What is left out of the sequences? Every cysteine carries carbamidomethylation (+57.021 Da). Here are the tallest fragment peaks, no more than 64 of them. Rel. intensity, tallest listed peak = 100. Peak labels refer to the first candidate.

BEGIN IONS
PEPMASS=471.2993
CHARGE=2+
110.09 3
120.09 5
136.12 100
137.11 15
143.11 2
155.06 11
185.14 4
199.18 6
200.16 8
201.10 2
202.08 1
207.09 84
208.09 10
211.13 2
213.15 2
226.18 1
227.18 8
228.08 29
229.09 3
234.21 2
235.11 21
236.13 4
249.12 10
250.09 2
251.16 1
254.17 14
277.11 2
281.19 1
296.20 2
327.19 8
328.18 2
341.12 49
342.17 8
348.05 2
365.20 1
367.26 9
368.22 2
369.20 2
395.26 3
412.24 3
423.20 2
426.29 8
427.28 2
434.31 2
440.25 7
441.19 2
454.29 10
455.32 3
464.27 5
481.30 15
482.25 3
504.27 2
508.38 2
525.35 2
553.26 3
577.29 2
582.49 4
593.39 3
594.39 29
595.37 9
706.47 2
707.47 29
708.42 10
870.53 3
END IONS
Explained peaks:
y1 +K[Label:13C(6)15N(2)]	155.06
y2 +V	254.17
y3 +L	367.26
y4 +N	481.30
y5 +L	594.39
y6 +I	707.47
y7 +Y	870.53
b2 +AY	235.11
y4-NH3	464.27
a2	207.09
immonium Y	136.12
y3 isotope	368.22
y4 isotope	482.25
y5 isotope	595.37
y6 isotope	708.42
Matches:
- AYILNLVK[Label:13C(6)15N(2)] (secure, 99%)
PTMs: a heavy SILAC label on K8
Calculated monoisotopic mass: 940.5837 Da
Error: +0.4 ppm
Observed mass: 940.584 Da

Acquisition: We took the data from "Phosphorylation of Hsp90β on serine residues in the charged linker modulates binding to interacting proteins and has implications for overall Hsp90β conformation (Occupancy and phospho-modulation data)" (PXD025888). organism=Homo sapiens. Mass spectrometer used: Orbitrap Fusion. Fragment tolerance: 0.5 m/z.